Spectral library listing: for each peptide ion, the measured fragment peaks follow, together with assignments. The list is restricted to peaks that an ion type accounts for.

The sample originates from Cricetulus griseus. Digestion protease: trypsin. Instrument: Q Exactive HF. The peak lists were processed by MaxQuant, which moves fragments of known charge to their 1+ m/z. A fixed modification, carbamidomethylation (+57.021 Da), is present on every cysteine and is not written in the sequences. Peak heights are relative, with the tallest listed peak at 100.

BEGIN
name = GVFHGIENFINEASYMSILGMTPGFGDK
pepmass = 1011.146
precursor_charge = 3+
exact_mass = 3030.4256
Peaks
[226.081, 6] [internal-EN-H2O]
[228.134, 6] [internal-IN]
[244.093, 13] [internal-EN]
[319.162, 12] [y3]
[466.229, 12] [y4]
[474.197, 26] [internal-PGFGD]
[523.251, 8] [y5]
[602.292, 13] [y6-H2O]
[620.303, 100] [y6]
[721.352, 22] [y7]
[749.361, 6] [b14-H2O++]
[852.392, 11] [y8]
[854.414, 11] [b8]
[909.413, 77] [y9]
[1001.474, 17] [b9]
[1022.501, 29] [y10]
[1114.563, 23] [b10]
[1222.622, 8] [y12]
[1228.610, 6] [b11]
[1357.650, 10] [b12]
[1428.689, 9] [b13]
END
Reliability: high

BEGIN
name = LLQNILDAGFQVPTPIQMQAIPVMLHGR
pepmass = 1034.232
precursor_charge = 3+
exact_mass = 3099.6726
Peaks
[175.119, 5] [y1]
[183.149, 7] [internal-PI-CO]
[197.128, 4] [internal-VP]
[199.180, 6] [a2]
[200.140, 4] [internal-NI-CO]
[211.144, 4] [internal-PI]
[227.175, 5] [b2]
[228.134, 5] [internal-NI]
[232.140, 5] [y2]
[242.150, 5] [internal-LQ]
[243.109, 5] [internal-QN]
[276.134, 4] [internal-FQ]
[339.203, 12] [internal-PIQ]
[341.219, 4] [internal-NIL]
[356.193, 8] [internal-LQN]
[369.198, 6] [y3]
[452.249, 6] [b4-NH3]
[469.277, 8] [b4]
[482.282, 4] [y4]
[565.335, 5] [b5-NH3]
[582.359, 6] [b5]
[613.319, 9] [y5]
[669.337, 5] [internal-PIQMQA]
[809.446, 100] [y7]
[894.989, 4] [y16++]
[922.532, 15] [y8]
[993.565, 20] [y9]
[1121.623, 13] [y10]
[1252.655, 19] [y11]
[1380.715, 12] [y12]
[1590.871, 16] [y14]
[1788.957, 50] [y16]
END
Reliability: high